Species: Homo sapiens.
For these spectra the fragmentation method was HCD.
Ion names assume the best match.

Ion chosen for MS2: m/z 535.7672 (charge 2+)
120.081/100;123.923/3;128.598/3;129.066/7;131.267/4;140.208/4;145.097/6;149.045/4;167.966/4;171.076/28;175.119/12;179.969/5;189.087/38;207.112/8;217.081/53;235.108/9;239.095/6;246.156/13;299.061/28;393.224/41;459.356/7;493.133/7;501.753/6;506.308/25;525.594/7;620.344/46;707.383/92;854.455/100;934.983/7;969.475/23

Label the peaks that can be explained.
175.119 = y1 +R | 246.156 = y2 +A | 393.224 = y3 +F | 506.308 = y4 +L | 620.344 = y5 +N | 707.383 = y6 +S | 854.455 = y7 +F | 969.475 = y8 +D | 217.081 = b2 +TD | 189.087 = a2 | 207.112 = int FS-CO | 235.108 = int FS | 120.081 = F immonium

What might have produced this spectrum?
1. TDFSNLFAR [99%]

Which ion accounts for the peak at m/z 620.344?
That peak, m/z 620.344, is y5: the last 5 residues (NLFAR), charge 1+.

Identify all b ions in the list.
b2.

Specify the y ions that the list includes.
y1, y2, y3, y4, y5, y6, y7 and y8.

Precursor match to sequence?
theoretical_mz=535.7669; error=+0.5 ppm.